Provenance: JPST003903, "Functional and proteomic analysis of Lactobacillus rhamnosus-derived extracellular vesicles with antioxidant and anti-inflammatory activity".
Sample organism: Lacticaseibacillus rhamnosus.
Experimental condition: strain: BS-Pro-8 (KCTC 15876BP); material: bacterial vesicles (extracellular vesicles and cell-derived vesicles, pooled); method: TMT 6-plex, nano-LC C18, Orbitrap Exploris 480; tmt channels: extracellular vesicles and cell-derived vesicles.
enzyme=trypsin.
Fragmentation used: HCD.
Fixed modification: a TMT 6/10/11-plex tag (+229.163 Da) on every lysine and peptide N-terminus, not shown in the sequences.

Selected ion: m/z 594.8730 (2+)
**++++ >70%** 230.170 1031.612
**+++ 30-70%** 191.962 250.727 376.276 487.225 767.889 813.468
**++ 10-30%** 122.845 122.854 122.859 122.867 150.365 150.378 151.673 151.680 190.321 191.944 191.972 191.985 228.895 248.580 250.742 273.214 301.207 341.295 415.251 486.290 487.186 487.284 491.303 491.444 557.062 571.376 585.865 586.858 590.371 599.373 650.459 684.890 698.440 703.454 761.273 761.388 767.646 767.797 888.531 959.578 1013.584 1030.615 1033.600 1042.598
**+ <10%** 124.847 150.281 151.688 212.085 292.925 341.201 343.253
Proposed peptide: ANALVDK
Match probability: 99%
Modified residues: only the fixed ones; Molecular formula: C47[13C]8H95N11[15N]2O15; Theoretical neutral mass: 1187.7280 Da; Intensity explained: 32%; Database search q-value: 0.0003; Protein: Endonuclease MutS2 (mutS2, A0AB74IGG7); Protein positions: 574-580; Order not fixed by the main ion series: none
Marked peaks: 230.17 = intact tag, 273.21 = a_1+, 301.21 = b_1+, 376.28 = y_1+, 415.25 = b_2+, 486.29 = b_3+, 491.30 = y_2+, 571.38 = a_4+, 585.87 = parent-H2O++, 590.37 = y_3+, 599.37 = b_4+, 698.44 = b_5+, 703.45 = y_4+, 813.47 = b_6+, 888.53 = y_6+